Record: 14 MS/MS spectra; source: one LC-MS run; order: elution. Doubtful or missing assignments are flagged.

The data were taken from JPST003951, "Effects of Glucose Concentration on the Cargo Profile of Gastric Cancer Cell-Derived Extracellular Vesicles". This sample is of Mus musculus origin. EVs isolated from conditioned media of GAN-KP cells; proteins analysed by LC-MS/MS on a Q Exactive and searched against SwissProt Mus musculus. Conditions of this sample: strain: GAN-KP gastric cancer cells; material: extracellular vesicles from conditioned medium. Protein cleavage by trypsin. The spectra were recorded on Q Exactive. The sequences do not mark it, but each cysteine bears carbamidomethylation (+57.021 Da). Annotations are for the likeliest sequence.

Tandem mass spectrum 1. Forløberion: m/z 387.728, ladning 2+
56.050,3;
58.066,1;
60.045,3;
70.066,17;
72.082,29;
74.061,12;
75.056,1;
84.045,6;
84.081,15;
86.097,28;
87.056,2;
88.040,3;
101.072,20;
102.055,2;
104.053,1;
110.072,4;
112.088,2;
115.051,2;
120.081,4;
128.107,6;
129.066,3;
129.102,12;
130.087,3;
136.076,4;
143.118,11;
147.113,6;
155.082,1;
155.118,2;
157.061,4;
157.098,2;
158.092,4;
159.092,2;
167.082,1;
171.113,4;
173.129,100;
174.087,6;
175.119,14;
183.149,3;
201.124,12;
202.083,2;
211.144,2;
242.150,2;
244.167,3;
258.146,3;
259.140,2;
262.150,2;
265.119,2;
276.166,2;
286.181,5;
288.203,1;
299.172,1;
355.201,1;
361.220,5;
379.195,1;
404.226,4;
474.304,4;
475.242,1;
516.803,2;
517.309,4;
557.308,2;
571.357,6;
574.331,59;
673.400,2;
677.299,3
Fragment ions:
y1: 175.12
y2: 276.17
y3: 404.23
y4: 517.31
y5: 574.33
y6: 673.40
b2: 201.12
b3: 258.15
y1-NH3: 158.09
y2-NH3: 259.14
y5-NH3: 557.31
a1: 74.06
a2: 173.13
internal-VG-CO: 129.10
internal-GL-CO: 143.12
internal-VG: 157.10
internal-GL: 171.11
internal-LQ: 242.15
internal-GLQ: 299.17
V immonium: 72.08
Q-NH3 immonium: 84.05
L/I immonium: 86.10
Q immonium: 101.07
R-NH3 immonium: 112.09
Call: TVGLQTR, high, 99%

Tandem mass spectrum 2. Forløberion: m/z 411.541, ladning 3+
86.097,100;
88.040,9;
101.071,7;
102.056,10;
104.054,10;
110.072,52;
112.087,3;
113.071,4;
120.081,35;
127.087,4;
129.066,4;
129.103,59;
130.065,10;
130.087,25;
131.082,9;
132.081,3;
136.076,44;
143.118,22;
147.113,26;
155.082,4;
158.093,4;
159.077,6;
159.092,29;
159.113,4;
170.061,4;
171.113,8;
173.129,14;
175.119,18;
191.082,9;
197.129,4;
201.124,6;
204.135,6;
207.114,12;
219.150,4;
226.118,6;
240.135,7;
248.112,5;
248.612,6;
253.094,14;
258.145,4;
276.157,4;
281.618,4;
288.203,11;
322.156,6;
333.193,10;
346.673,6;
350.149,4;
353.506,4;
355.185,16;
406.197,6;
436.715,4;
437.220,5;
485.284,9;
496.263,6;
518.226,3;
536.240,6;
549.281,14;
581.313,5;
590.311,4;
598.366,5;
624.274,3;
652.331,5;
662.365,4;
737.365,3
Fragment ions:
y1: 147.11
y2: 333.19
b2: 253.09
b4(2+): 248.61
b5: 624.27
b6: 737.37
y1-H2O: 129.10
y1-NH3: 130.09
internal-YW-CO: 322.16
internal-YW: 350.15
L/I immonium: 86.10
D immonium: 88.04
Q immonium: 101.07
H immonium: 110.07
Y immonium: 136.08
W immonium: 159.09
Call: HDKDQIYWK, high, 99%

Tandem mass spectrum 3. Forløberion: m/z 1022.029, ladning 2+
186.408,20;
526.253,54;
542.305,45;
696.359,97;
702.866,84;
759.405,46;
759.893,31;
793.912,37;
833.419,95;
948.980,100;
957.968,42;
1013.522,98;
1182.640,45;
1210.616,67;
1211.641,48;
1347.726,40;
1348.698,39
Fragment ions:
y4: 526.25
y6: 696.36
y7: 833.42
b5: 542.31
b13(2+): 702.87
b14(2+): 759.41
b17(2+): 948.98
b15-H2O(2+): 793.91
p-NH3(2+): 1013.52
Call: NLASRPYSLHAHGLSYEK, fairly high, 90%

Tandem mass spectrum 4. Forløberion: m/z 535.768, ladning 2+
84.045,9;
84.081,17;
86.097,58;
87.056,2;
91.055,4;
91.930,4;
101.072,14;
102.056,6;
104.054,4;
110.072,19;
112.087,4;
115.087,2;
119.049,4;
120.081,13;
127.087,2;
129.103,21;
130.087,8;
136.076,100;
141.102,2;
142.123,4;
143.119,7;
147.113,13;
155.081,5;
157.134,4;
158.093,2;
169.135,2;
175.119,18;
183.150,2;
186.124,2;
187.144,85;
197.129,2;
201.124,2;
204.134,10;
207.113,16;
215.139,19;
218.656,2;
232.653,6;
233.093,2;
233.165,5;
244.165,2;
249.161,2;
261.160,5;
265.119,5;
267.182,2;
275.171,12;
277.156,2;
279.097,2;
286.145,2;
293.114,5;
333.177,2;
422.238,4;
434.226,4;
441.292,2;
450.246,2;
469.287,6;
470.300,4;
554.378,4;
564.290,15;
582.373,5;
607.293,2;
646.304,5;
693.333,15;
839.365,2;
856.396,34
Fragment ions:
y1: 175.12
y3: 450.25
y4: 564.29
y5: 693.33
y6: 856.40
b2: 215.14
y1-NH3: 158.09
y6-NH3: 839.37
b2-H2O: 197.13
a2: 187.14
internal-LY-CO: 249.16
internal-YE-CO: 265.12
internal-LY: 277.16
internal-YE: 293.11
E-H2O immonium: 84.05
L/I immonium: 86.10
N immonium: 87.06
Q immonium: 101.07
E immonium: 102.06
R-NH3 immonium: 112.09
F immonium: 120.08
Y immonium: 136.08
Call: TLYENFQR, high, 99%

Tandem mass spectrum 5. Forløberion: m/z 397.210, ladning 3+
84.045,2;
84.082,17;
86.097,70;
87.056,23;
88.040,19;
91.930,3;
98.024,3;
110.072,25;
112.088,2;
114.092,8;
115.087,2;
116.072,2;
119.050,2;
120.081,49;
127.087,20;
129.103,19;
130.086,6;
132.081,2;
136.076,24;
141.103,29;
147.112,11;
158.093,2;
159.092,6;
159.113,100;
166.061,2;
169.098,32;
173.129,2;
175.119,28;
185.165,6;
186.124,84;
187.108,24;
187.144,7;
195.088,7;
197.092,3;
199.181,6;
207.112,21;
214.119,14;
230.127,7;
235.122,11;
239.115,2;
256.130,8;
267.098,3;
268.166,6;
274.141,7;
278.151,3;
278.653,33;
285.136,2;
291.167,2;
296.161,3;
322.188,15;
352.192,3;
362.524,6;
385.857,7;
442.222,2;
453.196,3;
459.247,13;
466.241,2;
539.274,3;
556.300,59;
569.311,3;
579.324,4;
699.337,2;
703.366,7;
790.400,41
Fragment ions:
y1: 175.12
y2: 322.19
y3: 459.25
y3(2+): 230.13
y4: 556.30
y4(2+): 278.65
y5: 703.37
y6: 790.40
b2: 214.12
y1-NH3: 158.09
y3-NH3: 442.22
y4-NH3: 539.27
b2-NH3: 197.09
a1: 87.06
a2: 186.12
internal-VS-CO: 159.11
internal-VS-H2O: 169.10
internal-VS: 187.11
internal-SVS-H2O: 256.13
internal-SVS: 274.14
internal-HF: 285.14
H immonium: 110.07
R-NH3 immonium: 112.09
F immonium: 120.08
Call: NVSVSFPHFR, high, 99%

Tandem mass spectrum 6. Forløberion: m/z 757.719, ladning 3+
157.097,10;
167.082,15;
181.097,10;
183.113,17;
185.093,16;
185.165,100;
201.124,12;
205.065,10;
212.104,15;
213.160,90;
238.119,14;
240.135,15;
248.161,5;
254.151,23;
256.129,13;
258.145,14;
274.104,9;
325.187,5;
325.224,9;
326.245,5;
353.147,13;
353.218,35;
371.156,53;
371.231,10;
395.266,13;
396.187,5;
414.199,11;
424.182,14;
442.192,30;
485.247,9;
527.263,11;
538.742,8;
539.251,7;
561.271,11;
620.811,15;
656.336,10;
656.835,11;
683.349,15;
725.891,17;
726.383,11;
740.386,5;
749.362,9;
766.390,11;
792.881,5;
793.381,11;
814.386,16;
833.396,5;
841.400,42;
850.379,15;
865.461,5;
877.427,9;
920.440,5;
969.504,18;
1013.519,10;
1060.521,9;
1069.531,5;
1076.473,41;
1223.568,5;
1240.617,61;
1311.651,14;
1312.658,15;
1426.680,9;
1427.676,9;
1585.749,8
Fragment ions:
y2: 248.16
y8: 850.38
y10: 1076.47
y10(2+): 538.74
b9: 969.50
b2-H2O: 212.10
b7-H2O: 740.39
Call: TQTKGEIPNLLPEGSVDEDTK, low, 60%

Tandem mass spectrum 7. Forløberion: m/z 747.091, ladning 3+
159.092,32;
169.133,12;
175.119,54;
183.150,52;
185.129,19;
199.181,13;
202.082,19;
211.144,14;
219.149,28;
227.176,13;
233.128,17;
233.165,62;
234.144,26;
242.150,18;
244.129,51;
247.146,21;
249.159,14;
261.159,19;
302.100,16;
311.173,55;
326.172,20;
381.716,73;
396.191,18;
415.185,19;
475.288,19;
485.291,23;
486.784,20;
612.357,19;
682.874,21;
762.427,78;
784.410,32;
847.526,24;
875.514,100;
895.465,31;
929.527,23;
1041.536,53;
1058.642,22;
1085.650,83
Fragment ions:
y2: 234.14
y4: 475.29
y5: 612.36
y9: 1041.54
y12(2+): 682.87
b5: 396.19
b8: 762.43
b8(2+): 381.72
b9: 875.51
b10(2+): 486.78
b11: 1085.65
internal-PI-CO: 183.15
internal-LL-CO: 199.18
internal-PI: 211.14
internal-LL: 227.18
internal-QI: 242.15
Call: [-17.0265]-QGGLGPIRIPLLSDLNHQISK, fairly high, 90%

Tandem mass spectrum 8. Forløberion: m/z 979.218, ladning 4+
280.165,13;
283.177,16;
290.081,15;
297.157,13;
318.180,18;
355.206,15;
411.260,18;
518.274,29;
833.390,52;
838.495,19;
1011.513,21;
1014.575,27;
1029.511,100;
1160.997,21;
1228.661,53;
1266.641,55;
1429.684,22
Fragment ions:
y3: 355.21
y4: 518.27
y6: 833.39
y8: 1029.51
y21(2+): 1161.00
b8: 838.50
y8-H2O: 1011.51
internal-CE: 290.08
internal-PSIL: 411.26
Call: GAWPSILLSVQNVIDCGNAGSCEGGNDLPVWEYAHK, low, 60%

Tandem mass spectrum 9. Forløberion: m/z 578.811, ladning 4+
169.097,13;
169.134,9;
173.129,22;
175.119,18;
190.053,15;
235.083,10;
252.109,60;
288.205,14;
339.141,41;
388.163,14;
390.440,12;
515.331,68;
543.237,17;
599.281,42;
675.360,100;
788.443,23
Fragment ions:
y1: 175.12
y2: 288.21
y4: 515.33
y5: 675.36
y6: 788.44
b2: 252.11
b3: 339.14
b10(2+): 599.28
b2-NH3: 235.08
internal-LCN: 388.16
Call: NHSPDEFKELILTLCNLIR, fairly high, 90%

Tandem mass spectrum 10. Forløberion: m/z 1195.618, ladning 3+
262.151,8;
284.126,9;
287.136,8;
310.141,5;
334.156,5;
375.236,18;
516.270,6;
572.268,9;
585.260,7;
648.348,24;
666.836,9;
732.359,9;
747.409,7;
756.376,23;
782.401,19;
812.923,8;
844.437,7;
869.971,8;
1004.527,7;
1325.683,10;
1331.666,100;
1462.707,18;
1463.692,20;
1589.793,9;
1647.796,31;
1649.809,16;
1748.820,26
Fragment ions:
y2: 262.15
y3: 375.24
y5: 648.35
y6: 747.41
y8: 1004.53
y11: 1331.67
y12: 1462.71
y14: 1647.80
y15: 1748.82
b6: 572.27
b8: 782.40
b13: 1325.68
b14(2+): 756.38
b15(2+): 812.92
internal-PEG: 284.13
internal-TGQ: 287.14
internal-FW: 334.16
Call: AKGGEEPLPEGLFWLLVTGQMPTEEQVSWLSR, fairly high, 90%

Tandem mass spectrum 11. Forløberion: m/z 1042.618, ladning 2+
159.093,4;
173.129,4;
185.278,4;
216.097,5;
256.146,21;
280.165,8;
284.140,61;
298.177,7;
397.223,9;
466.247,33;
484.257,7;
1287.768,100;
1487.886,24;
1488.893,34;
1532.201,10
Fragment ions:
y11: 1287.77
y13: 1487.89
b3: 298.18
b4: 484.26
b3-H2O: 280.17
b4-H2O: 466.25
a2: 173.13
internal-PW-CO: 256.15
internal-PW: 284.14
internal-LPW: 397.22
W immonium: 159.09
y13 isotope: 1488.89
Call: SLPWISIPTVSLFLLELR, low, 60%

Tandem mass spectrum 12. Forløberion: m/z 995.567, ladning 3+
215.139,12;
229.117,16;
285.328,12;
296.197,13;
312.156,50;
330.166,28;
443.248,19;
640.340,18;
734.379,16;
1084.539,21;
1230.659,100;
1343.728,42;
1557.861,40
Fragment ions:
y10: 1230.66
y11: 1343.73
y13: 1557.86
b3: 330.17
b4: 443.25
b3-H2O: 312.16
internal-LT: 215.14
Call: VTEILTTAGDVITLTIIPTVIYEHMIK, low, 60%

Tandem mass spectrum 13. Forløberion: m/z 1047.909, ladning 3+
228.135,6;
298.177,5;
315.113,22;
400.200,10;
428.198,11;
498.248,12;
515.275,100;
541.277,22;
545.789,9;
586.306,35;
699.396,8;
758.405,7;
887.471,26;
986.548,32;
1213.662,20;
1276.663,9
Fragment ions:
y4: 515.28
y5: 586.31
y6: 699.40
y8: 887.47
y9: 986.55
y11: 1213.66
b3: 298.18
b7: 758.41
y4-NH3: 498.25
internal-LN: 228.14
internal-PCG: 315.11
internal-PCGL: 428.20
internal-PCGLL: 541.28
Call: TPVVM[+15.9949]TLGM[+15.9949]VLTPCGLLLNLVSTLAPGWR, fairly high, 90%

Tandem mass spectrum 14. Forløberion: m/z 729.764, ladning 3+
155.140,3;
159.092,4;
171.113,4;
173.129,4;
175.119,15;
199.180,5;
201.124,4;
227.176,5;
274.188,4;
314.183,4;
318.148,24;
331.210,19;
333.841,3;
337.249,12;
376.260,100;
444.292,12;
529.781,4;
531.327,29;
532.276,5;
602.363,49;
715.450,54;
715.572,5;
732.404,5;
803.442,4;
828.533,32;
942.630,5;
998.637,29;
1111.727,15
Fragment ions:
y1: 175.12
y2: 274.19
y3: 331.21
y4: 444.29
y5: 531.33
y6: 602.36
y7: 715.45
y8: 828.53
y10: 998.64
y11: 1111.73
b2: 171.11
b3: 318.15
b5: 532.28
b7: 732.40
b8: 803.44
y3-NH3: 314.18
internal-SL-CO: 173.13
internal-LL-CO: 199.18
internal-SL: 201.12
internal-LL: 227.18
Call: GLM[+15.9949]ITSLATTALGLLLASLGVR, high, 99%